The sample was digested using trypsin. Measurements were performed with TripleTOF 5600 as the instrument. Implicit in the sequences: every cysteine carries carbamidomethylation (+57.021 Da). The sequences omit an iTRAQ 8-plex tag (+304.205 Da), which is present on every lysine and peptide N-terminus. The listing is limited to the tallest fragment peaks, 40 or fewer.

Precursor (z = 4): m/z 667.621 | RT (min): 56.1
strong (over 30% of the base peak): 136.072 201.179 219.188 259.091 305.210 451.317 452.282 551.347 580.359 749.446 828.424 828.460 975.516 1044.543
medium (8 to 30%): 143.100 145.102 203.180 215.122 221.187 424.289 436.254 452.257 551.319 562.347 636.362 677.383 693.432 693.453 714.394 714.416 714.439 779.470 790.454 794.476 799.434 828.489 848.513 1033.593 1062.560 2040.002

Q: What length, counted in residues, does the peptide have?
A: 19 residues in total.

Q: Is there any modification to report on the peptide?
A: No, none.

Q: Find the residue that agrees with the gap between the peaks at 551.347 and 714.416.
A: Spacing 163.069 -> tyrosine (Y), residue mass 163.063.

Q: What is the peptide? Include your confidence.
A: {"FVYNFSIIGGTGLAETLEK": "99%"}

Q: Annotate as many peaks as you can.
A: 424.289 is a1, 451.317 is y1, 452.282 is b1, 551.347 is b2, 562.347 is y2-H2O, 580.359 is y2, 693.453 is y3, 714.416 is b3, 794.476 is y13-H2O^2+, 828.460 is b4, 975.516 is b5, 1044.543 is b6-H2O, 1062.560 is b6

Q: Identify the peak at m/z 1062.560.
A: The ion observed at m/z 1062.560 is b6. It represents the first 6 residues (FVYNFS), charge 1+.

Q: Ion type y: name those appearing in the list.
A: y1, y2 and y3.